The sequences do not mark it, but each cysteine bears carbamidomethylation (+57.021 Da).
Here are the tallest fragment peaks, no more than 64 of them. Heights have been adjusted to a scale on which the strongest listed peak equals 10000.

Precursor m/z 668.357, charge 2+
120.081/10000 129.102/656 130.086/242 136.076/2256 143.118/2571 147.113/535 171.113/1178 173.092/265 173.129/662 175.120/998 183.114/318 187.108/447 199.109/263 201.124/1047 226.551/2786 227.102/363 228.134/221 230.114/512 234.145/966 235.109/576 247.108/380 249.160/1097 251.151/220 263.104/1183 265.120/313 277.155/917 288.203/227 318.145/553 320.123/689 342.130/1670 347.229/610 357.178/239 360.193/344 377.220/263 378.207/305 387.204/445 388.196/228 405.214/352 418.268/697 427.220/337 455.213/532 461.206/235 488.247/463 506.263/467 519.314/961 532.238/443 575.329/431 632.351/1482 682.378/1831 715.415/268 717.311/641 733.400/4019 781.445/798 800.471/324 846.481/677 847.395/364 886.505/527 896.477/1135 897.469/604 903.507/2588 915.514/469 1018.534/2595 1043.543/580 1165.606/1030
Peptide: GLFDGITGTWLR [0.99]
PTMs: none
Chemical formula: C62H94N16O17
Explained intensity: 49%
Bond coverage: 9 of 11
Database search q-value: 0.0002
Interpreted peaks:
120.081	F immonium
143.118	a2
171.113	b2
175.120	y1
235.109	internal FD-CO
263.104	internal FD
288.203	y2
320.123	internal FDG
575.329	y4
632.351	y5
733.400	y6
846.481	y7
903.507	y8
1018.534	y9
1165.606	y10

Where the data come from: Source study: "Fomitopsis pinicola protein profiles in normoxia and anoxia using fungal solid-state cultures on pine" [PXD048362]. This one is from Fomitopsis pinicola. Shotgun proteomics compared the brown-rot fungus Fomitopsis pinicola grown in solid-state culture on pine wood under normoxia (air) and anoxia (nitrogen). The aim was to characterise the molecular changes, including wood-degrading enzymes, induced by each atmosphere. Digestion was done with trypsin. Data were collected on Orbitrap Exploris 480.